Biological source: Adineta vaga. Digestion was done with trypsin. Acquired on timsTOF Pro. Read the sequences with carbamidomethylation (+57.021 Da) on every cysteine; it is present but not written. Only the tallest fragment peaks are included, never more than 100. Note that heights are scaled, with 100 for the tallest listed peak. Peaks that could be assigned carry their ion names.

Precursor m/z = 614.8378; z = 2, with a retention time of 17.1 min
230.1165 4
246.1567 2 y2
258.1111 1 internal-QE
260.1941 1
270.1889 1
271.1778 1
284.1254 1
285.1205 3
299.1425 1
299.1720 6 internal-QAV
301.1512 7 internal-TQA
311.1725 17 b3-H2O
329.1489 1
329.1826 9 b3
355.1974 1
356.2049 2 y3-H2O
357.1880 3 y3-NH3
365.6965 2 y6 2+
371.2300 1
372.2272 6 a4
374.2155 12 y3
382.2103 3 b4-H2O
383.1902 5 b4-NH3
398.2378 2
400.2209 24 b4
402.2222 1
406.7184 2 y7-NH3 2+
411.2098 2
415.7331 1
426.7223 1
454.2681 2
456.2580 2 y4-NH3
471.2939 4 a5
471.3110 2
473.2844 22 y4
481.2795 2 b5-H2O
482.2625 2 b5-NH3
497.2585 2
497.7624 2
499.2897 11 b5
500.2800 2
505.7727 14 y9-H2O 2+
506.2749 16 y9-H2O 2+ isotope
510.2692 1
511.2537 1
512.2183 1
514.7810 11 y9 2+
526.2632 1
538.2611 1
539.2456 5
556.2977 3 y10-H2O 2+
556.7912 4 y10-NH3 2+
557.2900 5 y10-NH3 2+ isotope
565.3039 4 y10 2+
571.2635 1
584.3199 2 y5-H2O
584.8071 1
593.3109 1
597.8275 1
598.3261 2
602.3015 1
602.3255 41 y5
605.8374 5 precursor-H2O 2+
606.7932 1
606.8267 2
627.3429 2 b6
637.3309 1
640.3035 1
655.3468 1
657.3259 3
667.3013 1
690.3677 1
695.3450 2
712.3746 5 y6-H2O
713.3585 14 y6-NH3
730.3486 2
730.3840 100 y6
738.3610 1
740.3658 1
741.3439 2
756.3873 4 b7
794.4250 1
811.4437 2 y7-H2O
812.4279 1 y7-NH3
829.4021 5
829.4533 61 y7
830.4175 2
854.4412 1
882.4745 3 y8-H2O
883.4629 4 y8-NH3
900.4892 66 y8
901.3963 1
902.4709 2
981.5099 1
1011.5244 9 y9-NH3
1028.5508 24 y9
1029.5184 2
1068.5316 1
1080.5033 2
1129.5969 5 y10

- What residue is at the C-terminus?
  R (arginine).

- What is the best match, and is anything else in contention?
  VTQAVQEVQAR
How sure: 99%
Next best: nothing close

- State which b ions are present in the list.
  b3, b4, b5, b6 and b7.

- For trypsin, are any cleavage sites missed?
  No missed cleavages.

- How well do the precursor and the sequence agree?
  The calculated m/z equals 614.8359; accordingly, the error equals +3.2 ppm.

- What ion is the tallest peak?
  It is y6 at m/z 730.3840: the last 6 residues (QEVQAR), charge 1+.